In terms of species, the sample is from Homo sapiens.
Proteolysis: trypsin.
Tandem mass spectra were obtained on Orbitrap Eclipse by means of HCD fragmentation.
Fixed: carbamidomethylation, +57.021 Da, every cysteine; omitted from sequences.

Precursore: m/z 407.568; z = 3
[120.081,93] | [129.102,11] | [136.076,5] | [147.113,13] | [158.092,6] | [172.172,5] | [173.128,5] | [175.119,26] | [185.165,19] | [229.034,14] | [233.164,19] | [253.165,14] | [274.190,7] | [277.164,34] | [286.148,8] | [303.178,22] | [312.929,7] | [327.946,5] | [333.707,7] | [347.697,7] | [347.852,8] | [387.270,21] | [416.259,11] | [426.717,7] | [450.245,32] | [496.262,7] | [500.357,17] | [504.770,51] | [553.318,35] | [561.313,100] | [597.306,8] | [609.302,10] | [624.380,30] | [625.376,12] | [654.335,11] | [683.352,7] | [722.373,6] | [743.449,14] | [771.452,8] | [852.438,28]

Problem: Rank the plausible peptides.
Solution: VLRPTGFFQR (confidence 0.99)

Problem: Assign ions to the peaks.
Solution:
- y1, 175.119
- y2, 303.178
- y3, 450.245
- y4, 597.306
- y5, 654.335
- y7, 852.438
- y7²⁺, 426.717
- y8²⁺, 504.770
- y9²⁺, 561.313
- b6, 624.380
- b7, 771.452
- y1-NH3, 158.092
- y2-NH3, 286.148
- y8-NH3²⁺, 496.262
- a2, 185.165
- imm(F), 120.081

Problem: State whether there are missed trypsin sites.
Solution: No.

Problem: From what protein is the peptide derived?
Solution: Guanine nucleotide exchange factor DBS (MCF2L, O15068), residues 165 to 174.

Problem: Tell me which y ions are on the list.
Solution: y1, y2, y3, y4, y5, y7, y8 and y9.

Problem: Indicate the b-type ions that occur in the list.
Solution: b6 and b7.